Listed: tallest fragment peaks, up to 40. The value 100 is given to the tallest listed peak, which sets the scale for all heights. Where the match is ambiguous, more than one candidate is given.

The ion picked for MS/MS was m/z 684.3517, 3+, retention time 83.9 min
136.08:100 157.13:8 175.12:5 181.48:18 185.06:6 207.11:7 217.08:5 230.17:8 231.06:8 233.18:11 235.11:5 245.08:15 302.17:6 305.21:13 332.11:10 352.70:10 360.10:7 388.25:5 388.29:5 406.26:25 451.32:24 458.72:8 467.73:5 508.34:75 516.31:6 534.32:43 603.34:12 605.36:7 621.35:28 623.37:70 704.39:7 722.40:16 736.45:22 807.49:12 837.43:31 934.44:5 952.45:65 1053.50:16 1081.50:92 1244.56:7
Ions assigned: 451.32 is y1 +K[+304.2071] | 508.34 is y2 +G | 623.37 is y3 +D | 736.45 is y4 +L | 807.49 is y5 +A | 406.26 is b1 +[+304.2071]-T | 534.32 is b2 +Q | 621.35 is b3 +S | 722.40 is b4 +T | 837.43 is b5 +D | 952.45 is b6 +D | 1081.50 is b7 +E | 1244.56 is b8 +Y | 605.36 is y3-H2O | 516.31 is b2-H2O | 603.34 is b3-H2O | 704.39 is b4-H2O | 934.44 is b6-H2O | 1053.50 is a7 | 207.11 is internal YA-CO | 217.08 is internal TD | 231.06 is internal DD | 235.11 is internal YA | 245.08 is internal DE | 332.11 is internal TDD | 360.10 is internal DDE | 136.08 is imm(Y) | 305.21 is tag ion
Suggested sequence: [+304.2071]-TQSTDDEYALDGK[+304.2071] (firm)
Modified residues: a TMTpro tag on the N-terminus and a TMTpro tag on K13
Monoisotopic mass: 2050.0352 Da
Cleavages seen: 12 of 12
Order not fixed by the main ion series: none

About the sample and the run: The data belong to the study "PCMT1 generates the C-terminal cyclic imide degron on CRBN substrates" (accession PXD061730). The study's record names Homo sapiens and Mus musculus. Recorded for this sample: run type: fraction series; material: hippocampus; tmt channels: wild type and Crbn knockout mice (4 each); fraction: 7. For digestion, trypsin was used. Instrument: Orbitrap Eclipse, HCD.